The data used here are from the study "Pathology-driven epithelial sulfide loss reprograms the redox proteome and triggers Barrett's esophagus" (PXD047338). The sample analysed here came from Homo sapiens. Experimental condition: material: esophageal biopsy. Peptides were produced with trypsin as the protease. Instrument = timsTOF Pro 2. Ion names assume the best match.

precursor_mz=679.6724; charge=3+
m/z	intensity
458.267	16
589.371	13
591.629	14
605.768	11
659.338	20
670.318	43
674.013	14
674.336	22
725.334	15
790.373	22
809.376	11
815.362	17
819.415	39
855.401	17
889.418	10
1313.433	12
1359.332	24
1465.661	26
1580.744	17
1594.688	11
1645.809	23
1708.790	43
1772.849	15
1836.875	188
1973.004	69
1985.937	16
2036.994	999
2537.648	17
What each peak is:
y15 1836.875
y14 1708.790
y7 819.415
y13^2 790.373
b4 458.267
y12-NH3^2 725.334
b15^2 889.418
Shortlist:
* SLKELQEM(ox)DKDDESLIK	fairly confident
Modifications: oxidation on M8
Calculated mass: 2035.9984 Da
Protein: Rho GDP-dissociation inhibitor 2 (ARHGDIB, P52566)
Protein positions: 31-47
Taxon: Homo sapiens
Precursor neutral mass: 2035.995 Da
Order not fixed by the main ion series: S1-L2, L5-K10, D11-L15, I16-K17